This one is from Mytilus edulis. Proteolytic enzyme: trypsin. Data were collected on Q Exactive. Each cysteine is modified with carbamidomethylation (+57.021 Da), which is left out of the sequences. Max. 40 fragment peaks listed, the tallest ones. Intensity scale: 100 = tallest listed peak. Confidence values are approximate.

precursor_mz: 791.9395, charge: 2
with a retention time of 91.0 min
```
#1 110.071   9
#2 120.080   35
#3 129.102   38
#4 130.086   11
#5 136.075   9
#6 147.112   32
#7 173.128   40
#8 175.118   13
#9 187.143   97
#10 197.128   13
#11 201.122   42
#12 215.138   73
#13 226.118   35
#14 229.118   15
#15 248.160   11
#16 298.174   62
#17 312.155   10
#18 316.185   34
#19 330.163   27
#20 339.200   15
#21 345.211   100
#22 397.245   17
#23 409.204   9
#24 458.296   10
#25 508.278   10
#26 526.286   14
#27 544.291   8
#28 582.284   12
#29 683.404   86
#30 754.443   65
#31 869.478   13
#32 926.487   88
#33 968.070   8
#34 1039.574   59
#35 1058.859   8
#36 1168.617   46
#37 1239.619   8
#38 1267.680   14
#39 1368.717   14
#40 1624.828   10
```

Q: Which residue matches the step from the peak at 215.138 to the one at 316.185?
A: Delta = 101.047; match: threonine (T) (residue mass 101.048).

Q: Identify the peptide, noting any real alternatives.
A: TLTVEIGDAPQLPTK (confidence 99%)

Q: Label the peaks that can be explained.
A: 129.10 y1-18; 130.09 y1-17; 147.11 y1; 173.13 internal-TV-28; 187.14 a2; 197.13 b2-18; 201.12 internal-TV; 215.14 b2; 226.12 internal-PQ; 229.12 internal-VE; 248.16 y2; 298.17 b3-18; 312.16 internal-TVE-18; 316.19 b3; 330.16 internal-TVE; 339.20 internal-PQL; 345.21 y3; 397.25 b4-18; 458.30 y4; 526.29 b5-18; 544.29 b5; 683.40 y6; 754.44 y7; 926.49 y9; 1039.57 y10; 1168.62 y11; 1267.68 y12